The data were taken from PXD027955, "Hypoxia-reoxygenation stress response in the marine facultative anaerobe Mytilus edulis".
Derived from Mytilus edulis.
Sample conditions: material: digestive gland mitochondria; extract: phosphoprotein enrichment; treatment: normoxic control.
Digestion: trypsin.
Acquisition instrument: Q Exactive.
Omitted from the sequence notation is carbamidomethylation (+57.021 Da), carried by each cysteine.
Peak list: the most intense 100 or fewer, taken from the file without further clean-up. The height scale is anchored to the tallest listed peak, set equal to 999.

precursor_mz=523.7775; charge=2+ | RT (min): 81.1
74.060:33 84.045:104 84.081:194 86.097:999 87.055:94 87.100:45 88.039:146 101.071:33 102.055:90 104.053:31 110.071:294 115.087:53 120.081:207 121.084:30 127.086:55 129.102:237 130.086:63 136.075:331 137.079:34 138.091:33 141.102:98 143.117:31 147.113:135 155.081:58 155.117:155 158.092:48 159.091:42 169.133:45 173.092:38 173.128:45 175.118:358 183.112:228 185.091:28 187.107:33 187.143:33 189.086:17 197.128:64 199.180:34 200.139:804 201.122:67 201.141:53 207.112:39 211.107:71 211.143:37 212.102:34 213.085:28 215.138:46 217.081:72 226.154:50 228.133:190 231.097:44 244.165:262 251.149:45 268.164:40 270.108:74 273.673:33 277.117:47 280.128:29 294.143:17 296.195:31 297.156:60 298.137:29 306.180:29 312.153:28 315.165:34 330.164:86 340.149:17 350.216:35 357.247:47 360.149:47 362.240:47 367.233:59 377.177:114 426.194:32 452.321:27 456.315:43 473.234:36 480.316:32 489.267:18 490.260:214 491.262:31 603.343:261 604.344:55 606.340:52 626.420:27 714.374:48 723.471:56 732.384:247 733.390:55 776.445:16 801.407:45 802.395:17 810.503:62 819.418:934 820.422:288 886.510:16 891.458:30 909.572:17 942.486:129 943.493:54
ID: NLSEILSDR (confidence 99%)
Molecular formula: C43H75N13O17 | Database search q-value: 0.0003 | Observed mass: 1045.540 Da | Order not fixed by the main ion series: N1-L2, S7-D8
Peak assignments:
84.045  E-H2O immonium
86.097  L/I immonium
87.055  a1
87.100  L/I immonium isotope
88.039  D immonium
102.055  E immonium
158.092  y1-NH3
173.128  LS-CO internal
175.118  y1
183.112  LS-H2O internal
189.086  SE-CO internal
200.139  a2
201.122  LS internal
201.141  a2 isotope
211.107  b2-NH3
217.081  SE internal
228.133  b2
297.156  b3-H2O
298.137  b3-NH3
312.153  LSE-H2O internal
315.165  b3
330.164  LSE internal
360.149  y3-NH3
377.177  y3
426.194  b4-H2O
473.234  y4-NH3
490.260  y4
491.262  y4 isotope
603.343  y5
604.344  y5 isotope
714.374  y6-H2O
732.384  y6
733.390  y6 isotope
801.407  y7-H2O
802.395  y7-NH3
819.418  y7
820.422  y7 isotope
Further peaks fit a co-eluting peptide: NPVVIHVSPGIVLPK, charge 3, m/z 523.66; its peaks: y1 147.113, b2 212.102, y2 244.165, y3 357.247, y4 456.315, y6 626.420, y7 723.471, y8 810.503, y9 909.572